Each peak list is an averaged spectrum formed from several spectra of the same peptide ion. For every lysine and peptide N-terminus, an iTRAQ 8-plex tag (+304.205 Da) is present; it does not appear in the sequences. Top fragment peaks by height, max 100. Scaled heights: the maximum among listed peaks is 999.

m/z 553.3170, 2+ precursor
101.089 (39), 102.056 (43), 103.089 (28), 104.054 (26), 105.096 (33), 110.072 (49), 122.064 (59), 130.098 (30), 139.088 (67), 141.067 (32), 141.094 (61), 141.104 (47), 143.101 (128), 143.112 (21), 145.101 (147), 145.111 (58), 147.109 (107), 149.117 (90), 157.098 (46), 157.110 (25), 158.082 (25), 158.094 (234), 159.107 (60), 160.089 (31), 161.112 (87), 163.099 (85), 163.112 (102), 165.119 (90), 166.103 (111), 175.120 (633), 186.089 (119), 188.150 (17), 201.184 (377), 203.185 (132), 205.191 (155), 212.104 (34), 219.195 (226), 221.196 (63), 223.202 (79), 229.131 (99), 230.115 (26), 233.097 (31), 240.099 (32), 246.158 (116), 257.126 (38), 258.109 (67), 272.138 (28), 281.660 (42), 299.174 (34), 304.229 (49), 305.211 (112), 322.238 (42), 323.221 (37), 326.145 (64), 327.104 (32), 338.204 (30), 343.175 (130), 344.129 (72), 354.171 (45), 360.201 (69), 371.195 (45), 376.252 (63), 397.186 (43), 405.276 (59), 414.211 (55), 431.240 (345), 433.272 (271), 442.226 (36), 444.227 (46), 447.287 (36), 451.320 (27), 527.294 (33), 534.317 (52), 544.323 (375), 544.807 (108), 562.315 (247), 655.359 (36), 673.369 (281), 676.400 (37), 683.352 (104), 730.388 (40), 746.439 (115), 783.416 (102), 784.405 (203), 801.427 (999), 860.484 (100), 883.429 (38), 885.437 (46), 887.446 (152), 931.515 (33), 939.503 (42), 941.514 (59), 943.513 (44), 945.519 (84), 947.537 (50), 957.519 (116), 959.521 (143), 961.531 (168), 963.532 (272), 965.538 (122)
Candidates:
1. QELANAR [90%]
Mods: only the fixed ones; Molecular formula: C39[13C]7H80N15[15N]O15; Order not shown by the fragments: none
Fragment annotation: 102.056 (immonium E) | 157.110 (y1-H2O) | 158.094 (y1-NH3) | 175.120 (y1) | 229.131 (y2-NH3) | 246.158 (y2) | 257.126 (int(ANA)) | 299.174 (int(LAN)) | 305.211 (cleaved tag) | 343.175 (y3-NH3) | 360.201 (y3) | 405.276 (a1) | 414.211 (y4-NH3) | 431.240 (y4) | 433.272 (b1) | 527.294 (y5-NH3) | 534.317 (a2) | 544.323 (y5) | 544.807 (precursor-NH3^2) | 562.315 (b2) | 655.359 (y6-H2O) | 673.369 (y6) | 746.439 (b4) | 860.484 (b5) | 931.515 (b6)

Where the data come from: Taxon: Escherichia coli. For these spectra the fragmentation method was HCD.